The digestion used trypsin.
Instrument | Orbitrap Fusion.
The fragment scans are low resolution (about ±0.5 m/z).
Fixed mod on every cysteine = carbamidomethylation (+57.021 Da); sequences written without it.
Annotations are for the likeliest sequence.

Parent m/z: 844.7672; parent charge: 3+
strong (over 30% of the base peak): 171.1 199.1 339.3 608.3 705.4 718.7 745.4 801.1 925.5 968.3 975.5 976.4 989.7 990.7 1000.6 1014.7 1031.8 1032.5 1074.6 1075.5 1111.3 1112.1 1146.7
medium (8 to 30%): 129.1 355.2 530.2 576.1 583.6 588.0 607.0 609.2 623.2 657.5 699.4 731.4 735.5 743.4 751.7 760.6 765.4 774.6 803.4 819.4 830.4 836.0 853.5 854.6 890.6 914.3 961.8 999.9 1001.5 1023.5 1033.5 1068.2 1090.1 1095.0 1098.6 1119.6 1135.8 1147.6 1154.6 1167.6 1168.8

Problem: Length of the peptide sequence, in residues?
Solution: Peptide length = 23 residues.

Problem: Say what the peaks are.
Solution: y9 = 1074.6, y8 = 975.5, y18++ = 1032.5, y20++ = 1111.3, a2 = 171.1, b2 = 199.1, y9 isotope = 1075.5, y5 = 705.4, y8 isotope = 976.4, y1-H2O = 129.1, y21++ = 1167.6, b12++ = 607.0, y6 = 819.4, b8-NH3 = 765.4

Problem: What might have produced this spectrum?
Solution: VVISAPSKDAPM(+15.99)FVVGVNEHEYK (99%)

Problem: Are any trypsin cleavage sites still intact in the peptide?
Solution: 1 left uncut: after K8.